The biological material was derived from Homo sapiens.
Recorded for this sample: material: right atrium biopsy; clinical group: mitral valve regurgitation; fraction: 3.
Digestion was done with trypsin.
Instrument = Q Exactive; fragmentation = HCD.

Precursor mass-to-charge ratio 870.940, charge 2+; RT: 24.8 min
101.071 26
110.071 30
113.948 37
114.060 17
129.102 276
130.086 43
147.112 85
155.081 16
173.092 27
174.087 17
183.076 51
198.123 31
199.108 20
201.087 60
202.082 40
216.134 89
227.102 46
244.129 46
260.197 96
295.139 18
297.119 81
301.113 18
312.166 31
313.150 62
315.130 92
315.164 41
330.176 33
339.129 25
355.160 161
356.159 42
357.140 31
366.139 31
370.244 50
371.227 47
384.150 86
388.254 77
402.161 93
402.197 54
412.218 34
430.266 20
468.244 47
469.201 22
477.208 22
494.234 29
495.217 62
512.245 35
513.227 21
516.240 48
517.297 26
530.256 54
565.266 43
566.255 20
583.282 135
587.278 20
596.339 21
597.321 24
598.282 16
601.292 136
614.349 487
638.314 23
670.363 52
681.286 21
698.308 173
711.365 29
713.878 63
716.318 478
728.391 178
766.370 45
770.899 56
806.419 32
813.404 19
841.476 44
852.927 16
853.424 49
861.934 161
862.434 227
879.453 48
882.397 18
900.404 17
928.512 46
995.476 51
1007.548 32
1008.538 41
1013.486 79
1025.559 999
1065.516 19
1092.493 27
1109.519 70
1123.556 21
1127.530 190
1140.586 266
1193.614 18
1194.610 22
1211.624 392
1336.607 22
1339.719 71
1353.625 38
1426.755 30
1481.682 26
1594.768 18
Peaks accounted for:
mz,ion
147.112,y1 +K
260.197,y2 +L
388.254,y3 +Q
517.297,y4 +E
614.349,y5 +P
728.391,y6 +N
841.476,y7 +L
928.512,y8 +S
1025.559,y9 +P
1140.586,y10 +D
1211.624,y11 +A
1339.719,y12 +K
670.363,y12^2
1426.755,y13 +S
713.878,y13^2
770.899,y14^2 +N
806.419,y15^2 +A
201.087,b2 +EA
315.130,b3 +N
402.161,b4 +S
530.256,b5 +K
601.292,b6 +A
716.318,b7 +D
900.404,b9 +PS
1013.486,b10 +L
1127.530,b11 +N
1353.625,b13 +PE
1481.682,b14 +Q
1594.768,b15 +L
129.102,y1-H2O
130.086,y1-NH3
370.244,y3-H2O
371.227,y3-NH3
596.339,y5-H2O
597.321,y5-NH3
711.365,y6-NH3
1007.548,y9-H2O
1008.538,y9-NH3
1123.556,y10-NH3
1193.614,y11-H2O
183.076,b2-H2O
297.119,b3-H2O
384.150,b4-H2O
512.245,b5-H2O
513.227,b5-NH3
583.282,b6-H2O
698.308,b7-H2O
882.397,b9-H2O
995.476,b10-H2O
1109.519,b11-H2O
1336.607,b13-NH3
173.092,a2
861.934,parent-H2O^2
862.434,parent-NH3^2
174.087,NS-CO internal
198.123,SK-H2O internal
199.108,PE-CO internal
202.082,NS internal
216.134,SK internal
227.102,PE internal
312.166,NSK-H2O internal
315.164,KAD internal
330.176,NSK internal
355.160,PEQ internal
402.197,SKAD internal
412.218,KADP internal
468.244,PEQL internal
469.201,NPEQ internal
638.314,PSLNPE internal
101.071,immonium Q
1194.610,y11-H2O+i
Peptide: EANSKADPSLNPEQLK
Confidence: 0.99
Not ruled out: none found
Formula: C73H121N21O28; Theoretical neutral mass: 1739.8690 Da; Intensity explained: 88%; Bonds covered: 15 of 15; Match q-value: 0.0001; Source protein: Protein kinase C and casein kinase substrate in neurons protein 2 (PACSIN2, Q9UNF0); Residues: 173-188; Organism: Homo sapiens; Order not fixed by the main ion series: none